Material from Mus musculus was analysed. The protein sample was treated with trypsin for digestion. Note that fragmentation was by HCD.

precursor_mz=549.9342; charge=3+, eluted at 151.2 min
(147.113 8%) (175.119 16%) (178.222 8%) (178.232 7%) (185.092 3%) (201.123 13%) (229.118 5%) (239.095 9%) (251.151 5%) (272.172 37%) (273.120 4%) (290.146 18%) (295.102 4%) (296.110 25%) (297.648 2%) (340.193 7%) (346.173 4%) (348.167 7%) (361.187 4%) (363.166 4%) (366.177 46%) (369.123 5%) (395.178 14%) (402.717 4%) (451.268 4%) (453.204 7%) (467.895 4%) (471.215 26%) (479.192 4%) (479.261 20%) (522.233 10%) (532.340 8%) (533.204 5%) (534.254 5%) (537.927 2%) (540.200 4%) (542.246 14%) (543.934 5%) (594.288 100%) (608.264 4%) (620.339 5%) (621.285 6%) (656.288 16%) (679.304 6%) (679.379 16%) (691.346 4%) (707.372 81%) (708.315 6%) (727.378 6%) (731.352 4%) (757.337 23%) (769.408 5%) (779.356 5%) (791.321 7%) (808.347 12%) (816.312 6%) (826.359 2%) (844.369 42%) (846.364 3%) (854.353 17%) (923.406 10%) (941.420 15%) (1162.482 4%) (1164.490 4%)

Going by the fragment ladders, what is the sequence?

Precursor: m/z 549.9342; charge: 3+; neutral mass: 1646.781 Da.

From a start of water plus a proton (19.018), the y ions read from the C-terminal end:
y1 147.113: +128.095 = K
y2 296.110: +148.997 = C(+45.99)
y3 395.178: +99.068 = V
y4 542.246: +147.068 = F
y5 656.288: +114.042 = N
y6 757.337: +101.049 = T
y7 844.369: +87.032 = S
y8 941.420: +97.051 = P
From: last y ion; to: whole peptide (MH+); difference: 706.37 = an open gap

The b ions, taken from the N-terminus, build up from a proton (1.007):
b2 229.118: +228.111 = a gap that fits D + L/I, or E + V, or M + P (order open)
b3 366.177: +137.059 = H
b4 479.261: +113.084 = L/I
b5 594.288: +115.027 = D
b6 707.372: +113.084 = L/I

From these steps alone: [228.111 Da]HLDLPSTNFVC(+45.99)K. L stands for leucine or isoleucine, which have the same mass.

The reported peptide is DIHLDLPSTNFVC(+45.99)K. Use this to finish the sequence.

DI accounts for the 228.111 gap (calc. 228.111).
Whole peptide: calculated 1646.780 Da, measured 1646.781.

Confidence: 0.99
Fragment assignments: 594.29 is b5+ | 707.37 is b6+ | 366.18 is b3+ | 844.37 is y7+ | 471.22 is y8++ | 296.11 is y2+ | 757.34 is y6+ | 479.26 is b4+ | 656.29 is y5+ | 679.38 is a6+ | 941.42 is y8+ | 395.18 is y3+ | 542.25 is y4+ | 201.12 is a2+ | 923.41 is y8-H2O+ | 147.11 is y1+ | 348.17 is b3-H2O+ | 229.12 is b2+ | 543.93 is prec-H2O+++ | 251.15 is int IH | 363.17 is int TNF | 361.19 is int NFV | 451.27 is a4+ | 402.72 is b7++ | 185.09 is int PS | 297.65 is b5++ | 826.36 is y7-H2O+